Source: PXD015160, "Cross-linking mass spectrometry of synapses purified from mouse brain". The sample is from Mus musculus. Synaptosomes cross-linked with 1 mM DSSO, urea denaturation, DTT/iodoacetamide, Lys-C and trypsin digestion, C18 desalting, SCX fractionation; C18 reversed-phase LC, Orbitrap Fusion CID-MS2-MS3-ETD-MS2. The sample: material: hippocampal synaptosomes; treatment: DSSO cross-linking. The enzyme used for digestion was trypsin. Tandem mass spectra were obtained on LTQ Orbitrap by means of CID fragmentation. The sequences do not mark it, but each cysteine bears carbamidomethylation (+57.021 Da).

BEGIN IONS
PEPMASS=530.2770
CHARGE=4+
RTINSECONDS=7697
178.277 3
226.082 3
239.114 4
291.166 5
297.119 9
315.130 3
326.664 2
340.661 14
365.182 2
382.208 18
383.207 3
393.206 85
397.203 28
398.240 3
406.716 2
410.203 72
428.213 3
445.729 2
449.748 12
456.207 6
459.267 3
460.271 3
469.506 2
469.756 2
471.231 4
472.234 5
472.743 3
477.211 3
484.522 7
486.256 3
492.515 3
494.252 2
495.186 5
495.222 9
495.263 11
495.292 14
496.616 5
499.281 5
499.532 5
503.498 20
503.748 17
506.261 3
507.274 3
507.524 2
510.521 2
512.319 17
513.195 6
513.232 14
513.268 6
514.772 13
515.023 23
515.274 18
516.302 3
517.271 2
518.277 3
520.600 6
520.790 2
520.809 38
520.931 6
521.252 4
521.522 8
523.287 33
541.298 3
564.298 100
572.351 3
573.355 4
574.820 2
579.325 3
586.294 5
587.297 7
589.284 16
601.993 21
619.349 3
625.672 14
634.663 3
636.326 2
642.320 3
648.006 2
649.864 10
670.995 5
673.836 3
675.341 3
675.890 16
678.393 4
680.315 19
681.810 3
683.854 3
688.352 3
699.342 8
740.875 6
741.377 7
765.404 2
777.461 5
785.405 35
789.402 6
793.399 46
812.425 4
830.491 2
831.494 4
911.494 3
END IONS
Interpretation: ENALLPNW[+31.9898]LHLPVGYHGR
Certainty: 0.90
Other candidates: none close
Mods: dioxidation on W8
Formula: C97H144N28O26
Monoisotopic mass: 2117.0807 Da
Bonds covered: 12 of 17
Species: Mus musculus
Neutral mass: 2117.079 Da
Stretches of unproven order: E1-N2, G14-R18
Peak annotations:
mz,ion
226.082,b2-H2O
297.119,b3-H2O
315.130,b3
393.206,y7(2+)
410.203,b4-H2O
428.213,b4
449.748,y8(2+)
469.506,y16(4+)
469.756,y16(4+) iso1
494.252,y12(3+)
518.277,y9(2+)
523.287,b5-H2O
541.298,b5
564.298,y14(3+)
574.820,y10(2+)
589.284,y5
601.993,y15(3+)
625.672,y16(3+)
675.341,y11-NH3(2+)
680.315,internal-PNW[+31.9898]LH
683.854,y11(2+)
688.352,y6
740.875,y12(2+)
741.377,y12(2+) iso1
765.404,b13(2+)
785.405,y7
789.402,y13(2+)
793.399,internal-PNW[+31.9898]LHL